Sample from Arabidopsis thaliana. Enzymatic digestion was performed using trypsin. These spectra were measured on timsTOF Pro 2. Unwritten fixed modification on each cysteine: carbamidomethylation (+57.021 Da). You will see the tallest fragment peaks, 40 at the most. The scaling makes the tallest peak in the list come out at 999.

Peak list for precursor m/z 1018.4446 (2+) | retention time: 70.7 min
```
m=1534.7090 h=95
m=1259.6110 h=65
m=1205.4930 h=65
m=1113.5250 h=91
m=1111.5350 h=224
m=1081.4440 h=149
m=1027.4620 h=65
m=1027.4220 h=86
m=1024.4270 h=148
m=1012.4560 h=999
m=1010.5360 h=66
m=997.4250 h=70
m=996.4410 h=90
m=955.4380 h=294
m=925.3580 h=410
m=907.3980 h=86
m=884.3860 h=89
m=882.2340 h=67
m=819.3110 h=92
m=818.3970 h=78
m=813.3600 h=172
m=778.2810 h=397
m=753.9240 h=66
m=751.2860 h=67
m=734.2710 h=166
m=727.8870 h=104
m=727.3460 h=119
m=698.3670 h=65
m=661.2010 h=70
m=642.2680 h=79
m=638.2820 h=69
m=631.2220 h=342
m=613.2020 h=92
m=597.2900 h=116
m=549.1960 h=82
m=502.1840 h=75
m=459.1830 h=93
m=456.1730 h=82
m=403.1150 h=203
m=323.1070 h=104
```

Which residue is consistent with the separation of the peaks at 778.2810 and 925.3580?
The interval measures 147.0770 and matches phenylalanine (F), residue mass 147.0684.

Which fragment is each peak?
{"403.1150": "b4", "502.1840": "b5", "597.2900": "y5", "613.2020": "b6-H2O", "631.2220": "b6", "778.2810": "b7", "813.3600": "y7", "884.3860": "y8", "925.3580": "b8", "955.4380": "y9", "1012.4560": "y10", "1024.4270": "b9", "1081.4440": "b10", "1111.5350": "y11", "1205.4930": "b12-H2O", "1534.7090": "y14"}

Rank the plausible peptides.
1. DGDDVEFFVGAASEEFSSK (near certain)

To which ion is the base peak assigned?
The peak at m/z 1012.4560 is assigned to y10, which represents the last 10 residues (GAASEEFSSK), charge 1+.

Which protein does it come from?
Uncharacterized protein (At1g02813, F4HXM8), residues 110 to 128 (other genes whose proteins hold it: 1).

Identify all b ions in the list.
b4, b5, b6, b7, b8, b9 and b10.